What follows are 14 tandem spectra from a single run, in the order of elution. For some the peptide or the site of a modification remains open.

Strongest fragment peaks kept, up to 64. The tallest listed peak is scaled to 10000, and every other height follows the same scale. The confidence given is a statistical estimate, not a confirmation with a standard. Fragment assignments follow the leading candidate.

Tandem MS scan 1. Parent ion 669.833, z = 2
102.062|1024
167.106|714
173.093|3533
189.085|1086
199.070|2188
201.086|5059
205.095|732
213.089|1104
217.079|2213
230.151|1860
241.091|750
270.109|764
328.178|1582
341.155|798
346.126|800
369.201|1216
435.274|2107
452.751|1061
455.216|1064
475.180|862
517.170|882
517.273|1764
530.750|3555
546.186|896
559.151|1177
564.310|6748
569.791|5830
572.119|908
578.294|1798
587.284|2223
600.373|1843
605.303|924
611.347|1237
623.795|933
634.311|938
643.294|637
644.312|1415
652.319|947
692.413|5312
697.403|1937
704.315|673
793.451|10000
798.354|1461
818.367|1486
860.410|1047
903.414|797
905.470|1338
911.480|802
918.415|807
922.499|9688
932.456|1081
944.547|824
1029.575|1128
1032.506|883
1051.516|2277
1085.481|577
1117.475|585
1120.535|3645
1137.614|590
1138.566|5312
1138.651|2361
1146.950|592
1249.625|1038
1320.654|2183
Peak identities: y3 (435.274); y4 (564.310); y5 (692.413); y6 (793.451); y7 (922.499); y9 (1138.566); y9^2 (569.791); y10^2 (634.311); b2 (201.086); b9^2 (530.750); b10^2 (587.284); y7-NH3 (905.470); y7-H2O^2 (452.751); y8-H2O^2 (517.273); y10-H2O (1249.625); b3-H2O (270.109); b10-H2O^2 (578.294); a2 (173.093); internal TK (230.151); internal ESE (346.126)
Proposed peptides:
* AESEETKERLF - almost certain, 99%

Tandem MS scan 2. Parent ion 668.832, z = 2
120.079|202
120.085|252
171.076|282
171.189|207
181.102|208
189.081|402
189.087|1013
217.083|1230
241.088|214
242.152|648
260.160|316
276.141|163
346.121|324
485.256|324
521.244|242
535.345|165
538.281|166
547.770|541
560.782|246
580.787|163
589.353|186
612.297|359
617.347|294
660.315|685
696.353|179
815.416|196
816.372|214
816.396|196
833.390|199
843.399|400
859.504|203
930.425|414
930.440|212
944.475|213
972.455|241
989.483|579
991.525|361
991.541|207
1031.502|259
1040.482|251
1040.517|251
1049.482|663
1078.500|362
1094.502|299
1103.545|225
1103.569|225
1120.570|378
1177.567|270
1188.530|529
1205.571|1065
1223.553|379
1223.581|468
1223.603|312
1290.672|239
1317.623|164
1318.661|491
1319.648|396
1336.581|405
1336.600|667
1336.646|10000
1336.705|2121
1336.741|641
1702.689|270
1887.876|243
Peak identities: y2 (260.160); y8 (991.525); y9 (1120.570); y9^2 (560.782); b2 (217.083); b3 (346.121); b7 (816.396); b8 (930.425); b10 (1205.571); y9-NH3 (1103.545); b10-NH3 (1188.530); a2 (189.087); prec-NH3^2 (660.315); prec (1336.646); imm(F) (120.079)
Proposed peptides:
* SEEDARKNFQL - almost certain, 99%

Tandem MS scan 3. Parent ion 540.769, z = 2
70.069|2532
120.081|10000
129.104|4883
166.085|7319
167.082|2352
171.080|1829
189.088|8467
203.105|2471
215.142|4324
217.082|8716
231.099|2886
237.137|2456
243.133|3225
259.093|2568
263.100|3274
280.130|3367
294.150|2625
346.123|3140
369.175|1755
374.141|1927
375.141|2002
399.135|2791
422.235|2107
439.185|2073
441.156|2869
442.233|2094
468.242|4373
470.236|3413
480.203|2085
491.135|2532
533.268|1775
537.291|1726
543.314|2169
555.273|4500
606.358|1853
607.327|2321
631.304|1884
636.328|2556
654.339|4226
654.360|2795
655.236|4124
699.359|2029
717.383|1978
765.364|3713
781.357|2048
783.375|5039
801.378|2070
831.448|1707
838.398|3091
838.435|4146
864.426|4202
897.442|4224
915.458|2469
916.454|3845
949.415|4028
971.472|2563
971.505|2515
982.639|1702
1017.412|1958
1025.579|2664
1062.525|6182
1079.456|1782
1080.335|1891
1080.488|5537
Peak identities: y1 (166.085); y2 (294.150); y3 (422.235); y5 (606.358); b2 (217.082); b3 (346.123); b8 (915.458); y6-H2O (717.383); b8-H2O (897.442); a2 (189.088); imm(F) (120.081)
Proposed peptides:
* SEEEALKQF - highly likely, 90%

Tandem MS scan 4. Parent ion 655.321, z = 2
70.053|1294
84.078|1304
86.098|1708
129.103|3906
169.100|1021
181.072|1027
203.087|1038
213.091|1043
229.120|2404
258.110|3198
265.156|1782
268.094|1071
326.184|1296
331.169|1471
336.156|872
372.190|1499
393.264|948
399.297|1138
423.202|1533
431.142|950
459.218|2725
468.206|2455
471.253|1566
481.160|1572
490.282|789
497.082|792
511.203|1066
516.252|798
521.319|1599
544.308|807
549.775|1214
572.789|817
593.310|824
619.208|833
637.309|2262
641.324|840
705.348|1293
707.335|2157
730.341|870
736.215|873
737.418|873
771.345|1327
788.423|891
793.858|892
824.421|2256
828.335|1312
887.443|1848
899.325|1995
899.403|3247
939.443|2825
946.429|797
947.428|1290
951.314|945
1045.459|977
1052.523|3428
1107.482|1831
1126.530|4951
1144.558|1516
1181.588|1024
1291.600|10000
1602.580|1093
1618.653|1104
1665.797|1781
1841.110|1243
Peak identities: y2 (265.156); y5 (521.319); y8 (824.421); y9 (939.443); y10 (1052.523); y11 (1181.588); b2 (258.110); b10 (1045.459); b11 (1144.558); b11^2 (572.789); b4-H2O (468.206); b8-H2O (828.335); b11-H2O (1126.530); internal DGAK (372.190); imm(L/I) (86.098)
Proposed peptides:
* QELDSTDGAKVF - almost certain, 99%

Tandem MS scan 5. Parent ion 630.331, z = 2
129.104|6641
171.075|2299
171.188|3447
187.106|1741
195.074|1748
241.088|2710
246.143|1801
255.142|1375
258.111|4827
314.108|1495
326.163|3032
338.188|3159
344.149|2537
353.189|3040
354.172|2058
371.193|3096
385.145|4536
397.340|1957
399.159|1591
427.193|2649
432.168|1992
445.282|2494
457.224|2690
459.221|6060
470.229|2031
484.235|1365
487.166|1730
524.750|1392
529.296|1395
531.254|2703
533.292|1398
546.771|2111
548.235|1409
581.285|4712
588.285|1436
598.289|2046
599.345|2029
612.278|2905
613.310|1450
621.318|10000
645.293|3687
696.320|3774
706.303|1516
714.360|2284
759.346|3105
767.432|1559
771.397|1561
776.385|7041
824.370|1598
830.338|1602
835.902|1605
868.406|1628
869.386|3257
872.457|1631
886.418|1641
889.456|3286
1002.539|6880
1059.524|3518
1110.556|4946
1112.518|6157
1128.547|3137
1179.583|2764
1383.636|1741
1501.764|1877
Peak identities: y2 (246.143); y4 (445.282); y7 (776.385); y8 (889.456); y9 (1002.539); b2 (258.111); b3 (371.193); b8 (886.418); b10 (1128.547); y5-NH3 (529.296); y7-NH3 (759.346); b3-H2O (353.189); b3-NH3 (354.172); b5-H2O (581.285); b6-H2O (696.320); b8-H2O (868.406); b8-NH3 (869.386); b10-H2O (1110.556); prec-H2O^2 (621.318)
Proposed peptides:
* QEILDDTAKNL - almost certain, 99%

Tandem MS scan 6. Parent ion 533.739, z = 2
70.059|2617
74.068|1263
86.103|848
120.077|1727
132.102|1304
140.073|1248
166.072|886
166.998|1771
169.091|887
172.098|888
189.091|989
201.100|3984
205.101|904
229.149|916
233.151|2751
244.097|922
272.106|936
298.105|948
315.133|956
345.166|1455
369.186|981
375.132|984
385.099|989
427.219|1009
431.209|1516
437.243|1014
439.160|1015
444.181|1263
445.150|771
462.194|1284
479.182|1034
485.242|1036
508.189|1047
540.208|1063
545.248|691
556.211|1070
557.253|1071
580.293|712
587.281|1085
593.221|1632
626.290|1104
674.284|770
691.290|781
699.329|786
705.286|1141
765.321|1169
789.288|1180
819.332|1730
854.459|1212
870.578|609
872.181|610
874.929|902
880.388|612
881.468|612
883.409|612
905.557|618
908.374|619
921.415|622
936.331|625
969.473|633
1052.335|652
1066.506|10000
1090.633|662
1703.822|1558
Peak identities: y1 (132.102); y2 (233.151); b3 (315.133); b4 (444.181); b6 (705.286); b3-NH3 (298.105)
Proposed peptides:
* AENEFNETL - highly likely, 90%

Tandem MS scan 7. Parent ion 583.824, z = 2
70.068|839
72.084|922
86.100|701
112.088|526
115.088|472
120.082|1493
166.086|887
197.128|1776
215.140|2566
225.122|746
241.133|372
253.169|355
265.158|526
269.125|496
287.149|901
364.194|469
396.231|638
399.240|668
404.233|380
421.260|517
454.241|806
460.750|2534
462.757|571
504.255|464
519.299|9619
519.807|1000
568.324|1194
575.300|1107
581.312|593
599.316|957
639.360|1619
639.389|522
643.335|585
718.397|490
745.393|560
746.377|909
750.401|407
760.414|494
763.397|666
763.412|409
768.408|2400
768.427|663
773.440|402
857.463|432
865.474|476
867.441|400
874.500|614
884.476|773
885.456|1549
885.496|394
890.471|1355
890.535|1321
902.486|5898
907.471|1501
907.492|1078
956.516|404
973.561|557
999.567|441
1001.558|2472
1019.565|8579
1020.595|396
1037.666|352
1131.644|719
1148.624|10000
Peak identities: y1 (166.086); y2 (265.158); y3 (421.260); y4 (568.324); y5 (639.360); y6 (768.408); y7^2 (462.757); y8^2 (519.299); b3 (399.240); b5 (599.316); b6 (746.377); b7 (902.486); b8 (1001.558); y3-NH3 (404.233); y6-H2O (750.401); y7-NH3 (907.471); y7-NH3^2 (454.241); y8-H2O (1019.565); b2-H2O (225.122); b5-H2O (581.312); b7-H2O (884.476); b7-NH3 (885.456); a2 (215.140); a8 (973.561); prec-NH3^2 (575.300); internal REAF (504.255); imm(R-NH3) (112.088); imm(F) (120.082)
Proposed peptides:
* EIREAFRVF - almost certain, 99%

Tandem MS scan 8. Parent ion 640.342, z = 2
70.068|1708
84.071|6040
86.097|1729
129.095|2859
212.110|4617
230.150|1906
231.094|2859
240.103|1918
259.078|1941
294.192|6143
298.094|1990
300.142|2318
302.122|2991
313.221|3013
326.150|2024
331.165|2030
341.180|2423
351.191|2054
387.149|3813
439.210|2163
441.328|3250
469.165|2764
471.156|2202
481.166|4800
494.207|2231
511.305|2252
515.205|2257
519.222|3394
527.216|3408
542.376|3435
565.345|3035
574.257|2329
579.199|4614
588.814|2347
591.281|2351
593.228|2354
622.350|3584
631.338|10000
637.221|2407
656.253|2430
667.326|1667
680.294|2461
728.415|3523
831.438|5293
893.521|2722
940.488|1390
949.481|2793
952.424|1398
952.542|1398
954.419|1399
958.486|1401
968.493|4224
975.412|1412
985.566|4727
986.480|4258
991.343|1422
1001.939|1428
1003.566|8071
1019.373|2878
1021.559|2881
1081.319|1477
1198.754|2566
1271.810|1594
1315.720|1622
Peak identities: y7 (893.521); y8^2 (511.305); b3 (387.149); b8 (986.480); y8-H2O (1003.566); b8-H2O (968.493); a2 (231.094); prec-H2O^2 (631.338); internal KAL (313.221); imm(L/I) (86.097)
Proposed peptides:
* EEQWTKALKF - more likely than not, 75%
* another sequence or form - less likely, 25%

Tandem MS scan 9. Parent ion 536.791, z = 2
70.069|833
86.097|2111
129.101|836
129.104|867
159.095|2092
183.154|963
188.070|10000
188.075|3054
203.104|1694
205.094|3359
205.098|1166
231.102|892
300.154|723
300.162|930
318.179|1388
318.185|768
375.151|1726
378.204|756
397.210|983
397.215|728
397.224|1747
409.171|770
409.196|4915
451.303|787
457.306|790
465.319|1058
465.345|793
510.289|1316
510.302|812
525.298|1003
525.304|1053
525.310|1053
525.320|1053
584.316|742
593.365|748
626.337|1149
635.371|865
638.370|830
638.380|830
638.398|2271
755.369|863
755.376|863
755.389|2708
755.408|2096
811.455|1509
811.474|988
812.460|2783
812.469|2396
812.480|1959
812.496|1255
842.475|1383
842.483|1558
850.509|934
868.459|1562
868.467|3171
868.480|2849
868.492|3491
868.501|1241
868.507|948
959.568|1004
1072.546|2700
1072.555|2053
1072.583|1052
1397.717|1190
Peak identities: y1 (205.098); y2 (318.179); y7 (842.475); b2 (231.102); b7 (755.389); b7^2 (378.204); b8 (868.480); a2 (203.104); imm(L/I) (86.097)
Proposed peptides:
* TEKPLGELW - highly likely, 90%

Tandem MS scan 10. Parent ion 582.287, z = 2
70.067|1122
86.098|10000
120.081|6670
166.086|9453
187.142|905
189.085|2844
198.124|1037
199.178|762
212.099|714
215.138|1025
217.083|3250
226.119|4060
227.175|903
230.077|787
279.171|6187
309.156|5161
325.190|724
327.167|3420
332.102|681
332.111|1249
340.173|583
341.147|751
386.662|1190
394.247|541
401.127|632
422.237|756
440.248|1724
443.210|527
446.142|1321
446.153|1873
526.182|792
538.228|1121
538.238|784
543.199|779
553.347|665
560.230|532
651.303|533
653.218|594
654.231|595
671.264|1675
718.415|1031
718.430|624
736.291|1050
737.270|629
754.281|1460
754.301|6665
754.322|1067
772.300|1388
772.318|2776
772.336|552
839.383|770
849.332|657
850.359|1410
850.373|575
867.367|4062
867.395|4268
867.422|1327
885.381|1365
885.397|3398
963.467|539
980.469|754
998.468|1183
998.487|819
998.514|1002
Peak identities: y1 (166.086); y2 (279.171); y6 (718.415); b2 (217.083); b3 (332.111); b4 (446.153); b5 (543.199); b6 (671.264); b7 (772.318); b8 (885.397); b9 (998.487); b5-NH3 (526.182); b6-NH3 (654.231); b7-H2O (754.301); b8-H2O (867.395); b9-H2O (980.469); a2 (189.085); internal PQ-CO (198.124); internal TL (215.138); internal PQ (226.119); internal LL (227.175); internal DN (230.077); internal PQT-H2O (309.156); internal PQT (327.167); internal PQTL (440.248); imm(P) (70.067); imm(L/I) (86.098); imm(F) (120.081)
Proposed peptides:
* SEDNPQTLLF - almost certain, 99%

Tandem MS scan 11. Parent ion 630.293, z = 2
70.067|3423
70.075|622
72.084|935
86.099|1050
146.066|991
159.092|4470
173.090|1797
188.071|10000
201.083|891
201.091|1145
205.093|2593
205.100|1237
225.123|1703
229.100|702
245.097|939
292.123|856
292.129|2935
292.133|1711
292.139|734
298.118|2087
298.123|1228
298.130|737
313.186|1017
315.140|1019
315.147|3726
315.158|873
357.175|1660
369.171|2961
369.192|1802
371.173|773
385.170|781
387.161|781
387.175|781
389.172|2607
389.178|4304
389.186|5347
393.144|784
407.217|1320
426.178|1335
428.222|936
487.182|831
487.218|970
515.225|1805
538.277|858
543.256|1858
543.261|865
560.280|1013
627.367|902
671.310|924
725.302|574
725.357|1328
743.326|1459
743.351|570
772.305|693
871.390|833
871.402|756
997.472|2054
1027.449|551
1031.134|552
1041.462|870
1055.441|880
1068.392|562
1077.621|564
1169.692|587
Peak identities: y1 (205.100); y2 (292.129); y3 (389.178); b2 (201.083); b3 (387.161); b4 (515.225); b6 (743.326); b7 (871.390); y3-H2O (371.173); y8-H2O (1041.462); a2 (173.090); internal QLD (357.175); internal WQLD (543.256); imm(P) (70.067); imm(L/I) (86.099); imm(W) (159.092)
Proposed peptides:
* AEWQLDQPSW - almost certain, 99%

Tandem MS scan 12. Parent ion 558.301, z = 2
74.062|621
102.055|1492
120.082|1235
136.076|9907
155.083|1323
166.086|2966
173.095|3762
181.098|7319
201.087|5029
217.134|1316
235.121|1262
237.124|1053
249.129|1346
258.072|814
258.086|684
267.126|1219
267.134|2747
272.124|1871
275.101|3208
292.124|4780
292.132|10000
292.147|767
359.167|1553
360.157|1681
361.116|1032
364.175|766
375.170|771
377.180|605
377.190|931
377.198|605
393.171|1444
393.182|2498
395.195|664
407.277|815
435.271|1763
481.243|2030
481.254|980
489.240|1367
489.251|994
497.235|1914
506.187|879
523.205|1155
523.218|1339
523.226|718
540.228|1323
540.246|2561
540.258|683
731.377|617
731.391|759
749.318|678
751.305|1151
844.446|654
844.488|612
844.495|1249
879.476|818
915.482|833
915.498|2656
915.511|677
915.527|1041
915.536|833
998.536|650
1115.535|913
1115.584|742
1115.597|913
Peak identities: y2 (237.124); y4 (481.243); y6 (731.391); y8 (915.511); b2 (201.087); b3 (272.124); b8 (879.476); a2 (173.095); prec (1115.597); imm(E) (102.055); imm(F) (120.082)
Proposed peptides:
* AEALLHPFFA - almost certain, 98%

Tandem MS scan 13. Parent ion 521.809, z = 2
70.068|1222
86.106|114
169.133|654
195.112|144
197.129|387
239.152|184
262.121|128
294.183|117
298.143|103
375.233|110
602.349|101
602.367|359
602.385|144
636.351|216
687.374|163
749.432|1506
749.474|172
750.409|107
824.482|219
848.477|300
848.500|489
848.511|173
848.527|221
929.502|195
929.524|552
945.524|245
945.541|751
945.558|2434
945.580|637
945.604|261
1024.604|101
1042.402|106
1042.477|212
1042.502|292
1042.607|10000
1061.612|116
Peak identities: y3 (375.233); y5 (602.367); y6 (749.432); y7 (848.500); y8 (945.558); b2 (195.112); b3 (294.183); b7 (824.482); prec (1042.607); imm(P) (70.068)
Proposed peptides:
* PPVFNIRSL - almost certain, 99%

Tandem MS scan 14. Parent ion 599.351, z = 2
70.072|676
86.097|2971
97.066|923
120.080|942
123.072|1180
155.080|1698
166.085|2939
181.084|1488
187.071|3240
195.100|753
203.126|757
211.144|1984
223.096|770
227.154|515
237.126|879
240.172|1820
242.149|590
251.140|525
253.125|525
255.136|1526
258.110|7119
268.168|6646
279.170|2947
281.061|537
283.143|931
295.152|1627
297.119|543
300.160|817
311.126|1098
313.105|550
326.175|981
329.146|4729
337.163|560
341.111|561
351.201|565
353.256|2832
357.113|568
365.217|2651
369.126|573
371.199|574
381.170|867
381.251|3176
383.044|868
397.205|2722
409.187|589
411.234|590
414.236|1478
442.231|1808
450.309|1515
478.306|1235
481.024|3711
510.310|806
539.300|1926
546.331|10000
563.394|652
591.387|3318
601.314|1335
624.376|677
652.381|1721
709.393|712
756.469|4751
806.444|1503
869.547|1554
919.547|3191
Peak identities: y1 (166.085); y2 (279.170); y5 (546.331); y7 (756.469); y8 (869.547); b2 (187.071); b3 (258.110); b4 (329.146); b5 (442.231); b9 (806.444); a5 (414.236); internal LPG (268.168); internal PLPG (365.217); internal LPGL (381.251); internal PLPGL (478.306); internal PLPGLL (591.387); imm(L/I) (86.097); imm(F) (120.080)
Proposed peptides:
* GEAALPLPGLLF - almost certain, 99%

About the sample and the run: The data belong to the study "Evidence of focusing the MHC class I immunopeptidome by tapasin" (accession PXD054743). The sample was prepared from Homo sapiens. Experimental condition: strain: LCL 721.220; material: B-lymphoblast cell line; genotype: HLA-B*44:05 with tapasin; extract: MHC class I immunoaffinity purified peptides, acid eluted; fraction: 4. No protease was added before measurement. The mass spectrometer was TripleTOF 5600.